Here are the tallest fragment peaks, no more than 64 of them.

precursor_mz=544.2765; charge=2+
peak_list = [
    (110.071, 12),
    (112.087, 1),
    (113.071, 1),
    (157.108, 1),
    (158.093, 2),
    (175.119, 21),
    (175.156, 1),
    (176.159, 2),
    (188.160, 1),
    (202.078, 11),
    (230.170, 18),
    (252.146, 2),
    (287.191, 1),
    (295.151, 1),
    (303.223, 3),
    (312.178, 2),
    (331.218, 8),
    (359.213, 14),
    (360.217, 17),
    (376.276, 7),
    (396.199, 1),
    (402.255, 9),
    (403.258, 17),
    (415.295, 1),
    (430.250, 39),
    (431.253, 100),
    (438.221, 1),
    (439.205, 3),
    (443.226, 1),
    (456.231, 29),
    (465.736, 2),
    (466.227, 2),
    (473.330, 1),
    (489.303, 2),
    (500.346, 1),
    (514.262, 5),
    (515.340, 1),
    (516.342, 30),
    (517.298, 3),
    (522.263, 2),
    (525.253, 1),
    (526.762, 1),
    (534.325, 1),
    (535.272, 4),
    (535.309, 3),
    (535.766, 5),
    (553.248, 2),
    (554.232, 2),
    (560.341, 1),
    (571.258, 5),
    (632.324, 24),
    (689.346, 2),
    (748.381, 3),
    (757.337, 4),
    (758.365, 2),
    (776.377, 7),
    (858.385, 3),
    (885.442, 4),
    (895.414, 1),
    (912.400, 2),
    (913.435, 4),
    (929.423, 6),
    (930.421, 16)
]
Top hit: (tmt)-TWN(deam)GSHR (prob. 0.99)
Monoisotopic mass: 1086.5409 Da
Backbone bonds with an ion: 6 of 6
Matched peaks:
* 110.071 = H immonium
* 112.087 = R-NH3 immonium
* 157.108 = y1-H2O
* 158.093 = y1-NH3
* 175.119 = y1
* 230.170 = intact tag
* 295.151 = y2-NH3
* 303.223 = a1
* 312.178 = y2
* 331.218 = b1
* 438.221 = y4-H2O
* 439.205 = y4-NH3
* 456.231 = y4
* 489.303 = a2
* 517.298 = b2
* 535.272 = prec-H2O^2+
* 535.766 = prec-NH3^2+
* 553.248 = y5-H2O
* 554.232 = y5-NH3
* 571.258 = y5
* 632.324 = b3
* 689.346 = b4
* 748.381 = a5
* 757.337 = y6
* 758.365 = b5-H2O
* 776.377 = b5
* 885.442 = a6
* 913.435 = b6

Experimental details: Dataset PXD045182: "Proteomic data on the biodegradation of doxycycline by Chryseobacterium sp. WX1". The sample analysed here came from Chryseobacterium sp. P567. Conditions of this sample: strain: WX1; material: cells; time: 24 h; medium: doxycycline degradation medium. The proteins were cleaved with trypsin. Fragmentation: HCD; instrument: Orbitrap Exploris 480.